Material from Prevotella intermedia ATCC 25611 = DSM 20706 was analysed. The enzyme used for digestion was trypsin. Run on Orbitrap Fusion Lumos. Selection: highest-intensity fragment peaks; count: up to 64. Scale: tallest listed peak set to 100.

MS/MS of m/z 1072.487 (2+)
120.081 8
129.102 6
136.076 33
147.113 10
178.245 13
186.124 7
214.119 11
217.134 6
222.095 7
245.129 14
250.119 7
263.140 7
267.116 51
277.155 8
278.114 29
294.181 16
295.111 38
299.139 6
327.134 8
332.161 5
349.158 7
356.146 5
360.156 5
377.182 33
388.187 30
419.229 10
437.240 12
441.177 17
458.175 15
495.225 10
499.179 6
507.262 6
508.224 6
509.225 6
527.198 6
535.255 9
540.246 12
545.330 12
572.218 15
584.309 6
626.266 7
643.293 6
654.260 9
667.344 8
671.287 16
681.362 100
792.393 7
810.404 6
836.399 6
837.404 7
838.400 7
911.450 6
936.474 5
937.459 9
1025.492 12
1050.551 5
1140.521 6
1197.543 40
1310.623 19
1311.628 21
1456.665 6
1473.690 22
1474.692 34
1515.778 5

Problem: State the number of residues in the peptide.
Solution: 17 residues long.

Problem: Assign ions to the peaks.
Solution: y1 +K = 147.113, y2 +F = 294.181, y3 +E[+14.0157] = 437.240, y4 +F = 584.309, y5 +P = 681.362, y6 +E = 810.404, y7 +T = 911.450, y8 +N = 1025.492, y9 +D = 1140.521, y10 +G = 1197.543, y11 +I = 1310.623, y12 +Y = 1473.690, b2 +MY = 295.111, b3 +Y = 458.175, b4 +N = 572.218, b5 +V = 671.287, y1-H2O = 129.102, y2-NH3 = 277.155, y3-H2O = 419.229, y6-H2O = 792.393, y12-NH3 = 1456.665, b5-NH3 = 654.260, a2 = 267.116, a5 = 643.293, internal NV-CO = 186.124, internal NV = 214.119, internal PF-CO = 217.134, internal PF = 245.129, internal YN-CO = 250.119, internal VY = 263.140, internal YN = 278.114, internal YY-CO = 299.139, internal YY = 327.134, internal YNV = 377.182, internal PFE[+14.0157] = 388.187, internal YYN = 441.177, internal PFE[+14.0157]F = 535.255, internal YYNV = 540.246, Imm-F = 120.081, Imm-Y = 136.076, y11 isotope = 1311.628, y12 isotope = 1474.692

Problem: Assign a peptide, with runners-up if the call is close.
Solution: MYYNVYIGDNTEPFE[+14.0157]FK [0.90]

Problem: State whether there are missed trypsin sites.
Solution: No missed sites.